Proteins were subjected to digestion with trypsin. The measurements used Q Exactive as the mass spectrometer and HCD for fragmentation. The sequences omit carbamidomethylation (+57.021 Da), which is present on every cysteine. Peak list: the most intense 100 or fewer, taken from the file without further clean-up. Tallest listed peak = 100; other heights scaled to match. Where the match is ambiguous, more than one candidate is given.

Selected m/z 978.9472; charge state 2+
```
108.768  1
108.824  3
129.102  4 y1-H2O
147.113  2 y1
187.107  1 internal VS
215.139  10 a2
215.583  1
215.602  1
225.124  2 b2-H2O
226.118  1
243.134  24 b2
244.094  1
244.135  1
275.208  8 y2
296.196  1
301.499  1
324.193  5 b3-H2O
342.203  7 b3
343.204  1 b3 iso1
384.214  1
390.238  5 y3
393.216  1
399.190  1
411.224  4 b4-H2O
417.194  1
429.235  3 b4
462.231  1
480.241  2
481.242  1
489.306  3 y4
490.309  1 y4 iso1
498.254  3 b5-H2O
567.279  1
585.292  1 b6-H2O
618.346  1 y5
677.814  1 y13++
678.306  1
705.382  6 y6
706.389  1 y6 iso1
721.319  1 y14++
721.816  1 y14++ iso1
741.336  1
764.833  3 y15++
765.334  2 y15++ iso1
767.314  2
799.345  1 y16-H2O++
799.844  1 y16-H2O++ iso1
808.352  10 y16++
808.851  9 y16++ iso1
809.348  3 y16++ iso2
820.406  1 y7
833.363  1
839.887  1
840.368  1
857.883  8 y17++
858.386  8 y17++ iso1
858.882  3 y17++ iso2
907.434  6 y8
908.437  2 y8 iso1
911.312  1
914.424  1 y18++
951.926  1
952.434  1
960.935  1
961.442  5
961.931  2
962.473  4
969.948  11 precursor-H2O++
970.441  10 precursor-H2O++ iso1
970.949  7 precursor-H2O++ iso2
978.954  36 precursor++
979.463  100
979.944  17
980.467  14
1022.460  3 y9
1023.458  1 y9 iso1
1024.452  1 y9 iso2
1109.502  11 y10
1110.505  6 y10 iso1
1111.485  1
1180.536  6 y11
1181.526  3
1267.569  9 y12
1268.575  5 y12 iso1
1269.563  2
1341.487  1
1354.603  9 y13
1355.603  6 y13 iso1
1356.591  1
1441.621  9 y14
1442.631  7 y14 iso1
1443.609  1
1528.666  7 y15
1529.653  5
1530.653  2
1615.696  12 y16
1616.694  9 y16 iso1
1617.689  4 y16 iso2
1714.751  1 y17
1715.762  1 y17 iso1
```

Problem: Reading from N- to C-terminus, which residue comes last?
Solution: Lysine [K].

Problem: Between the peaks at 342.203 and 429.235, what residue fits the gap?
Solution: Here the gap is 87.032, a match for serine (S) with its residue mass of 87.032.

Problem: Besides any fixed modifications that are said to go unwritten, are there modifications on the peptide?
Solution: No modifications to list.

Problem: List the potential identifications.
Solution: ELVSSSSSASDSDSEVDKK
Probability correct: 0.99

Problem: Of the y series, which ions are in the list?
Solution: y1, y2, y3, y4, y5, y6, y7, y8, y9, y10, y11, y12, y13, y14, y15, y16, y17 and y18.

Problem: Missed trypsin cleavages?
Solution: 1 left uncut: after K18.